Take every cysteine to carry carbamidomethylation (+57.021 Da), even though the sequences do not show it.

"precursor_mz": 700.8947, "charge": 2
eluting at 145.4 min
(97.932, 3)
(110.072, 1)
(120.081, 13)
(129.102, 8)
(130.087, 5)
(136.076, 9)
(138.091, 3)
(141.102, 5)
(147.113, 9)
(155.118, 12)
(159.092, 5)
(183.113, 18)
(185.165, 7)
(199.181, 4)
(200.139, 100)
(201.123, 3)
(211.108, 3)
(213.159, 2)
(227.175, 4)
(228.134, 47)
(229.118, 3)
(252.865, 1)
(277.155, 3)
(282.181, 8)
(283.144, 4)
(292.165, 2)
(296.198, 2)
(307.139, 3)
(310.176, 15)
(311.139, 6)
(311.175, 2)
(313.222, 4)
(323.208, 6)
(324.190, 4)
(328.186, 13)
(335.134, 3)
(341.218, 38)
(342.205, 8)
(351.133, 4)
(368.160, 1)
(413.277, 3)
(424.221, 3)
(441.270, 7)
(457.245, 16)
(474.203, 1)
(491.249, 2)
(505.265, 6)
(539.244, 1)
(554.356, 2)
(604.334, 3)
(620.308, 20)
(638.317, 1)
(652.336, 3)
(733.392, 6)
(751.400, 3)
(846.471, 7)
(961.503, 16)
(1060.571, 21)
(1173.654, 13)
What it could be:
1. NLLVDLIYFYK	almost certain
Formula: C70H105N13O17
Monoisotopic mass: 1399.7751 Da
Share of listed intensity explained: 83%
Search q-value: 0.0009
Source protein: Testin (NEMVEDRAFT_v1g158093, A7RFY0)
Position in protein: 237-247
Organism: Nematostella vectensis
Order not shown by the fragments: N1-L2
Fragment assignments: {"200.139": "a2", "228.134": "b2", "341.218": "b3", "1060.571": "y8", "620.308": "y4", "457.245": "y3", "961.503": "y7", "310.176": "y2", "120.081": "immonium F", "1173.654": "y9", "328.186": "int LVD", "136.076": "immonium Y", "147.113": "y1", "342.205": "int DLI", "129.102": "y1-H2O", "441.270": "int LLVD", "185.165": "int LV-CO", "846.471": "y6", "323.208": "b3-H2O", "733.392": "y5", "505.265": "int DLIY", "311.139": "int YF", "130.087": "y1-NH3", "324.190": "b3-NH3", "199.181": "int LL-CO", "227.175": "int LL", "283.144": "int YF-CO", "313.222": "a3", "424.221": "int IYF", "229.118": "int DL", "277.155": "int IY", "211.108": "b2-NH3", "201.123": "int DL-CO", "213.159": "int LV", "292.165": "y2-H2O", "474.203": "int YFY"}

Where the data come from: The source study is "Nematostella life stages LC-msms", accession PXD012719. Sample species: Nematostella vectensis. Digestion: trypsin. The fragmentation method was HCD, and the measurements were made on Q Exactive.